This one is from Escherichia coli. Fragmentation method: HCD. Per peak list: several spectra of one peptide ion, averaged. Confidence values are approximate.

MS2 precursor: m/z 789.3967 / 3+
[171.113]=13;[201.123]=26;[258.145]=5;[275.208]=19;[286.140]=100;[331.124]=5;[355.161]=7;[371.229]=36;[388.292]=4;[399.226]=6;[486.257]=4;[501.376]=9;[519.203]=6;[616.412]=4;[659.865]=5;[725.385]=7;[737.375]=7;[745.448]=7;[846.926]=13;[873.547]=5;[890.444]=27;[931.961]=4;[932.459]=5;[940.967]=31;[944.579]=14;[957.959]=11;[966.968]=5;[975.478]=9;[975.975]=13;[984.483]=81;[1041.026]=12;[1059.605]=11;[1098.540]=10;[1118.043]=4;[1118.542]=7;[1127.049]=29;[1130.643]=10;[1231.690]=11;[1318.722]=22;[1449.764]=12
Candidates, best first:
1. IGDISTSNEMSTADAKEDLIKK | 99%
Theoretical neutral mass: 2365.1683 Da
Explained intensity: 93%
Bonds covered: 18 of 21
Stretches of unproven order: N8-E9, E17-D18
Explained peaks: b2 (171.113); IS internal (201.123); a3 (258.145); y2 (275.208); b3 (286.140); SNE internal (331.124); a4 (371.229); y3 (388.292); b4 (399.226); b5 (486.257); y4 (501.376); y12^2 (659.865); y13^2 (725.385); y6 (745.448); y15^2 (846.926); y7 (873.547); y16^2 (890.444); y17-H2O^2 (931.961); y17-NH3^2 (932.459); y17^2 (940.967); y8 (944.579); y18-H2O^2 (975.478); y18-NH3^2 (975.975); y18^2 (984.483); y19^2 (1041.026); y9 (1059.605); y20^2 (1098.540); y21-H2O^2 (1118.043); y21-NH3^2 (1118.542); y21^2 (1127.049); y10 (1130.643); y11 (1231.690); y12 (1318.722); y13 (1449.764)